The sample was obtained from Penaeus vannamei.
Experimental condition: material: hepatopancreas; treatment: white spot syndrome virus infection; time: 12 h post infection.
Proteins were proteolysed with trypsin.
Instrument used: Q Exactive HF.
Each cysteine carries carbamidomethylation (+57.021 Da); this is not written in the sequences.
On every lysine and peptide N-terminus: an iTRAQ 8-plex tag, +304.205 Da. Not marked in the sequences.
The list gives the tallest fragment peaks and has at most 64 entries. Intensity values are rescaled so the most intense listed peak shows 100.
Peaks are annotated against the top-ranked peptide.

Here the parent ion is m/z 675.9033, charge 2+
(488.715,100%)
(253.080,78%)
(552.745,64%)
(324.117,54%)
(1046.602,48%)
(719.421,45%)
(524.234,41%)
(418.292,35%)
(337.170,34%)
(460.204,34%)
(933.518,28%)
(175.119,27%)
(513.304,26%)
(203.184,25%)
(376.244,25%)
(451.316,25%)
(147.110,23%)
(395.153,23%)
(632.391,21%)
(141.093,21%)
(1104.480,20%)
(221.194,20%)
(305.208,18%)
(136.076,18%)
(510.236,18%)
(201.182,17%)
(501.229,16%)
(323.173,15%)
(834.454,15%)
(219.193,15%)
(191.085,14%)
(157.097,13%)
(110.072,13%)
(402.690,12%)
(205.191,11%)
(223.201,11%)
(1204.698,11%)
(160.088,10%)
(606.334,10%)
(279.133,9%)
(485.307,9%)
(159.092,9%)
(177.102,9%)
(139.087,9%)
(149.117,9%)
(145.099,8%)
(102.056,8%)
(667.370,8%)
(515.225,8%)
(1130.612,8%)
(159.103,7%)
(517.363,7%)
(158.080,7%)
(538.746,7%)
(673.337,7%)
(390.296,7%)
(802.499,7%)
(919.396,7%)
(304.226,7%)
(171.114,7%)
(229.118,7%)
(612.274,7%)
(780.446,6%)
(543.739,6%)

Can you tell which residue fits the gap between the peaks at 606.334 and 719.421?
The separation is 113.087, consistent with leucine or isoleucine (L/I) at residue mass 113.084.

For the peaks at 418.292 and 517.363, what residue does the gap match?
The spacing comes out at 99.071. That corresponds to valine (V), residue mass 99.068.

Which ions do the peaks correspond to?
{"y1 +R": 175.119, "y6": 606.334, "y7 +I": 719.421, "y8 +D": 834.454, "y9 +V": 933.518, "b1 +L": 418.292, "b2 +V": 517.363, "b3 +D": 632.391, "b5 +IG": 802.499, "a1": 390.296}

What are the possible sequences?
1) LVDIGVAGFR [high, 99%]

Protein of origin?
Alpha-amylase (A0A076L7X4), residues 209 to 218 (not unique: other genes encoding it, 1).